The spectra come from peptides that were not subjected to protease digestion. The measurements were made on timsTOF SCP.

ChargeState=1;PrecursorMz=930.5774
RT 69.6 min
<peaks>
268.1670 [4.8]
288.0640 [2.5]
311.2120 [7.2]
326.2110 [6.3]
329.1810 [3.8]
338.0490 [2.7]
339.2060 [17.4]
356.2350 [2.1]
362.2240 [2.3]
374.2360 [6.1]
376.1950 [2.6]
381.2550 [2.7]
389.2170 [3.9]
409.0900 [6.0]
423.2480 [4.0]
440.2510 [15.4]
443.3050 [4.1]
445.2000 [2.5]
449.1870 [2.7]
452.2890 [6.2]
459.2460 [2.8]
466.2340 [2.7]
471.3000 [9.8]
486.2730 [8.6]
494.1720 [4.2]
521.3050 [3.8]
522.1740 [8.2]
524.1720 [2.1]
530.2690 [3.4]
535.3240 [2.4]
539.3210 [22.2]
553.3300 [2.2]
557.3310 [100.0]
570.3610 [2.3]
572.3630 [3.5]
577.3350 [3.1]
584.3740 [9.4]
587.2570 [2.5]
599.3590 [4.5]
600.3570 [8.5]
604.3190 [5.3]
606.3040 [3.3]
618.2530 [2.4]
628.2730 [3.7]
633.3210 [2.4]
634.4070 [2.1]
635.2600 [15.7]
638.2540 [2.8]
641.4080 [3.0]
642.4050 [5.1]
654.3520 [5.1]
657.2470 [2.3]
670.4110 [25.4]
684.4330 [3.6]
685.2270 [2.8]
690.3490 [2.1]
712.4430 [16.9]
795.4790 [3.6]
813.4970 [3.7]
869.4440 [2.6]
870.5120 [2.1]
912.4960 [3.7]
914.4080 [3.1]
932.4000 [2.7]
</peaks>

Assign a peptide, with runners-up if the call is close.
1. FILPIGATV, 99%

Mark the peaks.
y6 (557.3310), y7 (670.4110), b3 (374.2360), b4 (471.3000), b5 (584.3740), b6 (641.4080), b7 (712.4430), b8 (813.4970), y4-H2O (329.1810), y6-H2O (539.3210), b8-H2O (795.4790), a4 (443.3050), internal PIG (268.1670), internal PIGA (339.2060), internal LPIG (381.2550), internal PIGAT (440.2510)